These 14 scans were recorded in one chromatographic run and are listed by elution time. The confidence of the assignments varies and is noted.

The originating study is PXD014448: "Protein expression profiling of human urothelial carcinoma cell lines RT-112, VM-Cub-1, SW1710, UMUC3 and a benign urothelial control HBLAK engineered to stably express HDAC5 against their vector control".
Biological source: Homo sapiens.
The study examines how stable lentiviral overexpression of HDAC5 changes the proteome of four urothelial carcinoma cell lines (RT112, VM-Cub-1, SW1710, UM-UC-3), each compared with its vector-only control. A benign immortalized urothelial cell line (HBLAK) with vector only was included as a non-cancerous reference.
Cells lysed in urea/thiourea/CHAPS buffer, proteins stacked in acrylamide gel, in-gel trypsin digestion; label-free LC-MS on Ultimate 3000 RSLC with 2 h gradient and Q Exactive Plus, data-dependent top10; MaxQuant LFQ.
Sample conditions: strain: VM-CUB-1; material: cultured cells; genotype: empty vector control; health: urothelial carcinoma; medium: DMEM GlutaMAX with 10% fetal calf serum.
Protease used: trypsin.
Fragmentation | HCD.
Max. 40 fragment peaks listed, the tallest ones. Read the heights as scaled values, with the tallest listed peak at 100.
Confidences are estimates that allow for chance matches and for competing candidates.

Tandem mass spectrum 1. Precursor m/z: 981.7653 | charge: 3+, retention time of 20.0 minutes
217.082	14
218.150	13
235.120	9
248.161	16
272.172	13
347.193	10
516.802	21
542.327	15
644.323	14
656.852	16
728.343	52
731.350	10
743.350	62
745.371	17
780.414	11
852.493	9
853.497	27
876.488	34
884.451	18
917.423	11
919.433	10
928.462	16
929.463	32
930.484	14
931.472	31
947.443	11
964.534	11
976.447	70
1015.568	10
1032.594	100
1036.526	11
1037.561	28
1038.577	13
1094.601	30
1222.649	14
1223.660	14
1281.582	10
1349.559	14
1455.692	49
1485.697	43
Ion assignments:
y2: 218.150
y3: 347.193
y7: 745.371
y12: 1349.559
b2: 217.082
b6: 644.323
b7: 731.350
b9: 919.433
y7-NH3: 728.343
Rank 1: SEEGKLSTSQDAAC[Carbamidomethyl]KDAEEC[Carbamidomethyl]PETAEAK picked at isotope +2
ID confidence: fairly confident
Cleavages seen: 8 of 26
Observed mass: 2942.274 Da (M+2 peak)

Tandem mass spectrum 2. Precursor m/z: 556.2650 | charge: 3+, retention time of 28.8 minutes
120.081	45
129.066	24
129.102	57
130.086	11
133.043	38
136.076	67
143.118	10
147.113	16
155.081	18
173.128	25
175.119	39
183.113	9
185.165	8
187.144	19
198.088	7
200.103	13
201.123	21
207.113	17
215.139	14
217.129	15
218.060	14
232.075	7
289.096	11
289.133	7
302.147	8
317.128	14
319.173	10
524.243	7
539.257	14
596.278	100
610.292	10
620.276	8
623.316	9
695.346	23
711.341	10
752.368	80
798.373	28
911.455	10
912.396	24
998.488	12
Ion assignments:
y1: 175.119
y10(2+): 620.276
b11(2+): 623.316
Rank 1: QQGLRQDHPGQMDR picked at isotope +1
ID confidence: doubtful
Also possible: ANNNRGLSSSSGSGGSSK (doubtful); QQ[Deamidated]GLRQDHPGQMDR (doubtful)
Observed mass: 1665.773 Da (M+1 peak)

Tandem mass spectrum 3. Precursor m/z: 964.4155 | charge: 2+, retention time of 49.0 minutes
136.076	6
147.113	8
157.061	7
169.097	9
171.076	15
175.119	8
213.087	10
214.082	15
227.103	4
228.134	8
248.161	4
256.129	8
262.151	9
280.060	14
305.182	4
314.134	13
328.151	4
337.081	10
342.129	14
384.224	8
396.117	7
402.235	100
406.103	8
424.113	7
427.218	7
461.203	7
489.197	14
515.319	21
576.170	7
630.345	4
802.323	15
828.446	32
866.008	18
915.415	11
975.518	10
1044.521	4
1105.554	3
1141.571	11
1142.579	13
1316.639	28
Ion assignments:
y1: 147.113
y2: 248.161
y3: 305.182
y4: 402.235
y5: 515.319
y6: 630.345
y8: 828.446
y9: 975.518
y12: 1316.639
y4-H2O: 384.224
internal PD: 213.087
internal PGT: 256.129
internal PTD: 314.134
internal PDE: 342.129
internal PTDI: 427.218
internal FPTD: 461.203
internal PDEF: 489.197
Rank 1: SC[Carbamidomethyl]GSSMPDEFPTDIPGTK picked at isotope +2
ID confidence: confident
Cleavages seen: 9 of 17
Observed mass: 1926.816 Da (M+2 peak)

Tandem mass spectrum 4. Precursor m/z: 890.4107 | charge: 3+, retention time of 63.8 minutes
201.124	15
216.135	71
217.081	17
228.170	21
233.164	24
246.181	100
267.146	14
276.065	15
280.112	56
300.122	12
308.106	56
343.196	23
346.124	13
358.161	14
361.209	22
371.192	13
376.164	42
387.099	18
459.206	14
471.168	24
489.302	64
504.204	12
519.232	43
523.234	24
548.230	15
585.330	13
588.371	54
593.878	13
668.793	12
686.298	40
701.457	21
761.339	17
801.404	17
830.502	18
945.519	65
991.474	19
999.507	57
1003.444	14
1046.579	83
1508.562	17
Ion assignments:
y2: 246.181
y3: 361.209
y4: 489.302
y5: 588.371
y6: 701.457
y7: 830.502
y8: 945.519
y9: 1046.579
y17(2+): 991.474
b2: 216.135
b3: 376.164
b4: 523.234
b5: 686.298
b12: 1508.562
y2-H2O: 228.170
y3-H2O: 343.196
b3-H2O: 358.161
internal TD: 217.081
internal C[Carbamidomethyl]D: 276.065
internal C[Carbamidomethyl]F-CO: 280.112
internal C[Carbamidomethyl]F: 308.106
internal DTE: 346.124
internal LTDE: 459.206
internal C[Carbamidomethyl]FY: 471.168
Rank 1: SKC[Carbamidomethyl]FYTTDTEC[Carbamidomethyl]DLTDEIVKDVK picked at isotope +2
ID confidence: confident
Cleavages seen: 13 of 21
Observed mass: 2668.210 Da (M+2 peak)

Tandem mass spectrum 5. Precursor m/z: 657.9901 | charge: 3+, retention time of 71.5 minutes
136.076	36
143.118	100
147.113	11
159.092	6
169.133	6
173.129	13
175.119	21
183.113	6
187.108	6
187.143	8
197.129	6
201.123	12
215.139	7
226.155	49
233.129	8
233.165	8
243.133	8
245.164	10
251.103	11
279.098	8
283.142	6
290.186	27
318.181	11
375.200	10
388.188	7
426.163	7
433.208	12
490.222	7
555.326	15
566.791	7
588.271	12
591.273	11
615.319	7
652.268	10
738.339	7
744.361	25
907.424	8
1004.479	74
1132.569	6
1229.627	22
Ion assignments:
y1: 175.119
y7: 744.361
y8: 907.424
y9: 1004.479
y10: 1132.569
y10(2+): 566.791
y11: 1229.627
y11(2+): 615.319
b2: 318.181
b3: 433.208
a1: 143.118
a2: 290.186
internal PK: 226.155
internal DY-CO: 251.103
internal DY: 279.098
internal FDY: 426.163
imm(Y): 136.076
Rank 1: [Carbamidomethyl]-LFDYFPKPYPNSEAAR
ID confidence: leaning
Observed mass: 1970.948 Da

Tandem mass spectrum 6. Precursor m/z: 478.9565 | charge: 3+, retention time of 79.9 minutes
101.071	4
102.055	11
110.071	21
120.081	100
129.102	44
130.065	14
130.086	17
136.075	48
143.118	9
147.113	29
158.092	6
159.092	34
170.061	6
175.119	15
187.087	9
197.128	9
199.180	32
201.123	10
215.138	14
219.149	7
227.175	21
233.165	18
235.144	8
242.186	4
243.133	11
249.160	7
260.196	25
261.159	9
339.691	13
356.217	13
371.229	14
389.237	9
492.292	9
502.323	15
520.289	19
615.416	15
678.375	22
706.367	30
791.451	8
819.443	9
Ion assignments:
y1: 147.113
y2: 260.196
y3: 389.237
y4: 502.323
b4: 520.289
b5: 706.367
b6: 819.443
y1-H2O: 129.102
y1-NH3: 130.086
y2-H2O: 242.186
y3-H2O: 371.229
b2-NH3(2+): 120.081
a4: 492.292
a5: 678.375
a6: 791.451
internal II-CO: 199.180
internal IE-CO: 215.138
internal II: 227.175
internal IE: 243.133
internal IIE: 356.217
imm(E): 102.055
imm(Y): 136.075
imm(W): 159.092
Rank 1: VRTYWIIIELK picked at isotope +1
ID confidence: confident
Cleavages seen: 7 of 10
Observed mass: 1433.848 Da (M+1 peak)

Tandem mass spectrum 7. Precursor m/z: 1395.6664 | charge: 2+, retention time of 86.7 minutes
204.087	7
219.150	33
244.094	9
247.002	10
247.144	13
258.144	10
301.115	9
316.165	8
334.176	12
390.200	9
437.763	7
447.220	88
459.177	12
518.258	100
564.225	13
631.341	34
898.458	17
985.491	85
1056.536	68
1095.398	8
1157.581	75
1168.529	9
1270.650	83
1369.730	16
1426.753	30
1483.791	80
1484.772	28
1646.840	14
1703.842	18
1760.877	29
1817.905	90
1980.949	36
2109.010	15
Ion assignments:
y3: 390.200
y4: 447.220
y5: 518.258
y6: 631.341
y9: 898.458
y10: 985.491
y11: 1056.536
y12: 1157.581
y13: 1270.650
y14: 1369.730
y15: 1426.753
y16: 1483.791
y17: 1646.840
y18: 1703.842
y19: 1760.877
y20: 1817.905
y21: 1980.949
y23: 2109.010
b2: 247.144
b3: 334.176
y2-H2O: 258.144
b3-H2O: 316.165
a2: 219.150
internal NE: 244.094
internal GNE: 301.115
Rank 1: FVSSSSSGAYGGGYGGVLTASD[Dehydrated]GLLAGNEK
ID confidence: fairly confident
Cleavages seen: 20 of 29
Observed mass: 2789.318 Da

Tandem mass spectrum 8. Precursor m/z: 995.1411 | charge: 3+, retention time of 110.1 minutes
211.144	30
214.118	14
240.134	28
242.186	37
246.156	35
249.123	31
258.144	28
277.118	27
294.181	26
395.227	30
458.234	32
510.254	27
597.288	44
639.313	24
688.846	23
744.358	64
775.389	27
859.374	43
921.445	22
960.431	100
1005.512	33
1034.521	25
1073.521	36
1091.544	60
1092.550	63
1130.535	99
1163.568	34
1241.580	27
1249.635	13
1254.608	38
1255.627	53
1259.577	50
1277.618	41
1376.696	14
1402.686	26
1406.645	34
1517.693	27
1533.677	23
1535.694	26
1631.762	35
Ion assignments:
y2: 294.181
y3: 395.227
y4: 510.254
y5: 597.288
y6: 744.358
y7: 859.374
y8: 960.431
y9: 1073.521
y10: 1130.535
y11: 1259.577
y12: 1406.645
y13: 1535.694
b2: 242.186
b7: 921.445
b8: 1034.521
b9: 1163.568
b10: 1277.618
b10(2+): 639.313
b11: 1376.696
b11(2+): 688.846
y11-H2O: 1241.580
y13-H2O: 1517.693
b6-NH3: 775.389
internal NV: 214.118
internal TF: 249.123
internal EF: 277.118
Rank 1: LKIYNC[Carbamidomethyl]ELENVAEFEGLTDFSDTFK picked at isotope +1
ID confidence: confident
Cleavages seen: 18 of 24
Observed mass: 2982.401 Da (M+1 peak)

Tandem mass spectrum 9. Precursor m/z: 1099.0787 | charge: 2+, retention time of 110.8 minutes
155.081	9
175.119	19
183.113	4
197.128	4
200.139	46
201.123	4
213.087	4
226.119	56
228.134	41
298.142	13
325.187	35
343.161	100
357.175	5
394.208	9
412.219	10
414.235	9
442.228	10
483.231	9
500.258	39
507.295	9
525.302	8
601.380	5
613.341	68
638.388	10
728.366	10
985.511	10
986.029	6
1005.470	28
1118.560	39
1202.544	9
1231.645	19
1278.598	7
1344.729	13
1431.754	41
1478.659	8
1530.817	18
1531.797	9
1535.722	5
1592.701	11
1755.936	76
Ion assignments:
y1: 175.119
y4: 500.258
y5: 613.341
y6: 728.366
y8: 1005.470
y9: 1118.560
y10: 1231.645
y11: 1344.729
y12: 1431.754
y13: 1530.817
y15: 1755.936
y17(2+): 985.511
b2: 228.134
b3: 343.161
b4: 442.228
y4-NH3: 483.231
a2: 200.139
a4: 414.235
internal SL-H2O: 183.113
internal VP: 197.128
internal SL: 201.123
internal PQ: 226.119
internal VPQ: 325.187
internal PQVS: 412.219
internal PQVSL: 525.302
internal PQVSLI: 638.388
Rank 1: [Carbamidomethyl]-GLDVPQVSLIINYDLPNNR
ID confidence: leaning
Observed mass: 2196.143 Da

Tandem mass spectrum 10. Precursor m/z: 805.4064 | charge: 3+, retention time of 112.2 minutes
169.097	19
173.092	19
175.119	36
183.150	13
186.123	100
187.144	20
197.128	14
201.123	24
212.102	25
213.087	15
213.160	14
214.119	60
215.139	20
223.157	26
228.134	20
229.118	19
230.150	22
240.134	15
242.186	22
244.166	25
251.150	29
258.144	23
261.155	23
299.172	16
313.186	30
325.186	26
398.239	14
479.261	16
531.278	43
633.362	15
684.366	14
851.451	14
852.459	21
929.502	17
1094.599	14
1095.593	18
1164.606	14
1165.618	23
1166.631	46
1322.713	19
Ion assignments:
y2: 261.155
y4: 479.261
y4(2+): 240.134
y7: 851.451
b2: 214.119
b3: 313.186
y9-NH3(2+): 531.278
a2: 186.123
y7+i: 852.459
Rank 1: NVVFIDMGHSAYQVLVC[Carbamidomethyl]AFNK picked at isotope +2
ID confidence: tentative
Observed mass: 2413.197 Da (M+2 peak)

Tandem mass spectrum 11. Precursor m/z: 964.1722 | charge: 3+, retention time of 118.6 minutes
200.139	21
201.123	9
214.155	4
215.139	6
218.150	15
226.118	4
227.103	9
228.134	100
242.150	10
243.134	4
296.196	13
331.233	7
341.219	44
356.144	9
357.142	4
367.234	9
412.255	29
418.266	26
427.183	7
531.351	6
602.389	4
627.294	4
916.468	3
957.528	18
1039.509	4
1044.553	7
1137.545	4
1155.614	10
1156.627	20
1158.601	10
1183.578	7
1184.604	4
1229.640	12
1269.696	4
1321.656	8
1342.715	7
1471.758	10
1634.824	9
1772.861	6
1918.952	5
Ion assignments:
y2: 218.150
y3: 331.233
y4: 418.266
y5: 531.351
y6: 602.389
y9: 957.528
y10: 1044.553
y11: 1158.601
y12: 1229.640
y13: 1342.715
y14: 1471.758
y15: 1634.824
y17: 1918.952
y21(2+): 1183.578
b2: 228.134
b3: 341.219
b4: 412.255
y2-NH3: 201.123
a2: 200.139
internal EI-CO: 215.139
internal PE: 227.103
internal GLA: 242.150
internal EI: 243.134
internal PEE: 356.144
internal PEEA: 427.183
internal PEEAIS: 627.294
Rank 1: [Carbamidomethyl]-LGLALNFSVFHYEIANSPEEAISLAK
ID confidence: leaning
Observed mass: 2889.495 Da

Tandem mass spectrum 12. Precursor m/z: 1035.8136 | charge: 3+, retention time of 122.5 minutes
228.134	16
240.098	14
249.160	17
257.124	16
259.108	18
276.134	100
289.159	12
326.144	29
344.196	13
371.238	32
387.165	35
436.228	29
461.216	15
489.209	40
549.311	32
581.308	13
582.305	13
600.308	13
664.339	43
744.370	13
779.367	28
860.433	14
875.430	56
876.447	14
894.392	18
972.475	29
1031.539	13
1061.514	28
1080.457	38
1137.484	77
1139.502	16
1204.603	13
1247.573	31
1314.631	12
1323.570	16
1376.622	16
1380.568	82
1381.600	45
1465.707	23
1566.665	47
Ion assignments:
y2: 289.159
y3: 436.228
y4: 549.311
y5: 664.339
y6: 779.367
y7: 894.392
y9: 1080.457
y10: 1137.484
y11: 1323.570
y12: 1380.568
y13: 1566.665
b2: 257.124
b2-NH3: 240.098
b3-NH3: 387.165
b5-H2O: 600.308
b9-H2O: 1031.539
internal IN: 228.134
internal QF: 276.134
internal PNN: 326.144
internal PNNY: 489.209
Rank 1: QQFLTINGFPNNYWGWGGEDDDIFNR picked at isotope +2
ID confidence: leaning
Also possible: QQFLTIN[Deamidated]GFPNNYWGWGGEDDDIFNR picked at isotope +1 (doubtful)
Observed mass: 3104.419 Da (M+2 peak)

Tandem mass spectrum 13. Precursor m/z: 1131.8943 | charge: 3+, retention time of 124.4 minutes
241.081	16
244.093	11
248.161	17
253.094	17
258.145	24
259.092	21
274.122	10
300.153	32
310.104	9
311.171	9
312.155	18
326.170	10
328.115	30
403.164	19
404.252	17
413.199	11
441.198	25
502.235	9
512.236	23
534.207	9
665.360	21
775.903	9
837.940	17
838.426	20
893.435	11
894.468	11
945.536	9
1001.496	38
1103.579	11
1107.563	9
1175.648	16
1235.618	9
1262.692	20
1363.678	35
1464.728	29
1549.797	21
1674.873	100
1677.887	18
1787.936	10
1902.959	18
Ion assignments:
y6: 665.360
y10: 1107.563
y11: 1235.618
y13: 1363.678
y14: 1464.728
y16: 1674.873
y16(2+): 837.940
y17: 1787.936
y17(2+): 894.468
y18: 1902.959
b2: 259.092
b2-H2O: 241.081
b3-H2O: 328.115
b4-H2O: 441.198
b5-H2O: 512.236
internal C[Carbamidomethyl]L: 274.122
internal AEV: 300.153
internal DLP: 326.170
internal C[Carbamidomethyl]LE: 403.164
Rank 1: EESLAEVVC[Carbamidomethyl]LEMVDLPLTGAQAELEGEFGKK picked at isotope +2
ID confidence: fairly confident
Cleavages seen: 9 of 30
Observed mass: 3392.661 Da (M+2 peak)

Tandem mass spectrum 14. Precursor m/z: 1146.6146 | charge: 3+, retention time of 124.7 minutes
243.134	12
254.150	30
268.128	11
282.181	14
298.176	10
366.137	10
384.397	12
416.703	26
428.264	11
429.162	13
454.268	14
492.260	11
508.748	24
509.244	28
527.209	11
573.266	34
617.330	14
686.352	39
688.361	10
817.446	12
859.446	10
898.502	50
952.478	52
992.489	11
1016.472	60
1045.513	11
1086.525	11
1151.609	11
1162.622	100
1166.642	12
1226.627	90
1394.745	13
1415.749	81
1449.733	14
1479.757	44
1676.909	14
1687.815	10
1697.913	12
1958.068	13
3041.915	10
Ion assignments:
y4: 492.260
y7(2+): 416.703
y9: 1016.472
y9(2+): 508.748
y11: 1226.627
y14: 1479.757
b8: 817.446
y4-CH4SO: 428.264
y11-CH4SO: 1162.622
b6-H2O: 573.266
b7-H2O: 686.352
internal PGV: 254.150
internal PLA: 282.181
internal LPS: 298.176
internal PLDK: 454.268
internal PLDKY: 617.330
Rank 1: SIFGDALLIEPLDKYPLAPGVPLPSPQDLM[Oxidation]GR picked at isotope +2
ID confidence: tentative
Observed mass: 3436.822 Da (M+2 peak)